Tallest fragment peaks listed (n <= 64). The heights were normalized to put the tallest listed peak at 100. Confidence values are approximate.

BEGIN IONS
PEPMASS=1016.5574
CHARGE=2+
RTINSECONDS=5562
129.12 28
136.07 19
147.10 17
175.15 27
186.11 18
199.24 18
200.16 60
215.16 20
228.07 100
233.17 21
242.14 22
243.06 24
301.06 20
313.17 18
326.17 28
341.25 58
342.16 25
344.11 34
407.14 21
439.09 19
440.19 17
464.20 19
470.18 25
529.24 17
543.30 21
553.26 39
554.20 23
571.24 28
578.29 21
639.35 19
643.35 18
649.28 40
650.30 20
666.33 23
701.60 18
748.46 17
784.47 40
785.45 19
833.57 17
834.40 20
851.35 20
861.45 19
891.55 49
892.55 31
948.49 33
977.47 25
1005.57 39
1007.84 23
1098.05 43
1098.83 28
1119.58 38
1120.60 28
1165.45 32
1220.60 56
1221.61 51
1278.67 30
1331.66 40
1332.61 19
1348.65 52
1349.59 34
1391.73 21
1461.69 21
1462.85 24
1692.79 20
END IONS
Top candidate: NLIETIQTNGSLVANGFLK
Conf.: 0.99
Runners-up: nothing close
Elemental formula: C90H150N24O29; Backbone bonds with an ion: 16 of 18; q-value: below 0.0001; Source protein: Trifunctional purine biosynthetic protein adenosine-3 (Gart, Q64737); Precursor neutral mass: 2031.100 Da
Assignments: 129.12 [y1-H2O], 147.10 [y1], 200.16 [a2], 228.07 [b2], 242.14 [y2-H2O], 243.06 [y2-NH3], 313.17 [a3], 341.25 [b3], 407.14 [y3], 464.20 [y4], 470.18 [b4], 543.30 [a5], 553.26 [b5-H2O], 571.24 [b5], 578.29 [y5], 649.28 [y6], 650.30 [y6 iso1], 666.33 [b6-H2O], 748.46 [y7], 861.45 [y8], 948.49 [y9], 1005.57 [y10], 1119.58 [y11], 1120.60 [y11 iso1], 1220.60 [y12], 1221.61 [y12 iso1], 1331.66 [y13-NH3], 1332.61 [y13-NH3 iso1], 1348.65 [y13], 1349.59 [y13 iso1], 1461.69 [y14]

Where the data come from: Cleavage enzyme: trypsin. Recorded with HCD fragmentation (instrument: Orbitrap Fusion). MS2 resolution: low (0.5 m/z tolerance).